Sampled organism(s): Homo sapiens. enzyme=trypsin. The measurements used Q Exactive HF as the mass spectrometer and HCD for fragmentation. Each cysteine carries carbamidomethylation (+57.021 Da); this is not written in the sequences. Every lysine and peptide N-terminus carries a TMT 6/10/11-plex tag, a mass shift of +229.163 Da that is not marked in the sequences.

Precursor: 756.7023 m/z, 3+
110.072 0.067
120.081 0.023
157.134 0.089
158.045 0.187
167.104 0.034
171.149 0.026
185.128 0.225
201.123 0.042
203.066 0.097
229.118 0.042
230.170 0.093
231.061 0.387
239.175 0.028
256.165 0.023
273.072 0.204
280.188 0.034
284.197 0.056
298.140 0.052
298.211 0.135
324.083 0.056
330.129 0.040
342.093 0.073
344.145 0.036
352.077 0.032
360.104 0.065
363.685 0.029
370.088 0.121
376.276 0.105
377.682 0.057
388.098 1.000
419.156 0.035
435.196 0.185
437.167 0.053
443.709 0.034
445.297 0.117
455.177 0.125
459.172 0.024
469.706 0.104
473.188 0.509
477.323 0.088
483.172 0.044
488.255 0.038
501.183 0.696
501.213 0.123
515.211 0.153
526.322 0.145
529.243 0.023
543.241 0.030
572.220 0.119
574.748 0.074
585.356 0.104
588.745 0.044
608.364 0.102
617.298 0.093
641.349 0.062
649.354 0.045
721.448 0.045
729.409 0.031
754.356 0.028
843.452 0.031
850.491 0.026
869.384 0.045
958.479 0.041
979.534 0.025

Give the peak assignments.
376.276 = y1, 477.323 = y2, 608.364 = y3, 721.448 = y4, 850.491 = y5, 979.534 = y6, 488.255 = b2, 617.298 = b3, 754.356 = b4, 377.682 = b4++, 869.384 = b5, 435.196 = b5++, 515.211 = b6++, 588.745 = b7++, 110.072 = immonium H, 120.081 = immonium F, 230.170 = tag ion

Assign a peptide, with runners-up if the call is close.
EEEHDCFLEEIMTK (prob. 0.99)

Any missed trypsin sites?
Zero.

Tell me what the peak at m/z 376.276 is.
The annotation at m/z 376.276 is y1, which stands for the last residue (K), charge 1+.

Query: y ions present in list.
y1, y2, y3, y4, y5 and y6.

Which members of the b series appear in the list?
b2, b3, b4, b5, b6 and b7.